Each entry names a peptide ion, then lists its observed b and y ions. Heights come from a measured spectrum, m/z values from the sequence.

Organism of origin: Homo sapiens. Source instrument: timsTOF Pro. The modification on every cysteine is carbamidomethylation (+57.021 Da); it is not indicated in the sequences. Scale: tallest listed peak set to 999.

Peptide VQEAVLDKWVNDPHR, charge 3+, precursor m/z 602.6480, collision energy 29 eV
-----
524.258 999 = y4
789.905 715 = y13(2+)
205.119 683 = y3(2+)
583.789 683 = y9(2+)
923.448 558 = y7
725.383 536 = y12(2+)
638.300 505 = y5
737.369 505 = y6
312.178 484 = y2
409.231 421 = y3
527.282 421 = b5
699.357 400 = b12(2+)
428.214 315 = b4
1166.570 305 = y9
1449.760 242 = y12
640.331 126 = y10(2+)
-----

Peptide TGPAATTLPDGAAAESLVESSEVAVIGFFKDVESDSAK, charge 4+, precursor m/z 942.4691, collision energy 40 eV
-----
1008.002 999 = y19(2+)
1072.523 976 = y20(2+)
1122.057 960 = y21(2+)
713.383 866 = b8
665.320 780 = y12(2+)
1053.521 624 = b12
636.809 593 = y11(2+)
964.486 593 = y18(2+)
1286.637 562 = y24(2+)
1324.638 554 = b15
920.970 531 = y17(2+)
1442.716 531 = y13
856.449 523 = y16(2+)
256.129 507 = b3
499.251 507 = b6
771.396 500 = y14(2+)
600.299 492 = b7
1322.155 476 = y25(2+)
806.914 460 = y15(2+)
507.241 421 = y5
982.484 421 = b11
398.203 390 = b5
1178.600 375 = y22(2+)
420.209 336 = y4
1222.116 328 = y23(2+)
1125.542 312 = y10
327.166 289 = b4
925.463 289 = b10
636.284 265 = y6
735.352 258 = y7
563.275 250 = y10(2+)
850.379 250 = y8
305.182 242 = y3
721.862 211 = y13(2+)
1124.558 172 = b13
1195.595 156 = b14
1329.632 156 = y12
1411.670 140 = b16
1272.611 78 = y11
1524.754 70 = b17
-----

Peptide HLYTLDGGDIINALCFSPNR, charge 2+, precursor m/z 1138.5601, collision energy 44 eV
-----
1383.690 999 = b13
1198.610 796 = b11
1085.526 739 = b10
893.430 724 = y7
1496.774 724 = b14
743.372 680 = b6
1312.653 680 = b12
515.261 463 = b4
857.415 376 = b8
1533.748 362 = y14
473.247 333 = y4
780.346 304 = y6
386.215 159 = y3
620.315 130 = y5
-----

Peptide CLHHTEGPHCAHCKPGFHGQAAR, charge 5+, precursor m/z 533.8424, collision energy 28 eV
-----
470.741 999 = y9(2+)
411.181 971 = b3
422.215 736 = y8(2+)
502.273 708 = y5
535.235 513 = b9(2+)
445.252 500 = y4
534.789 305 = y10(2+)
548.240 305 = b4
683.333 278 = y12(2+)
639.332 153 = y6
843.422 139 = y8
-----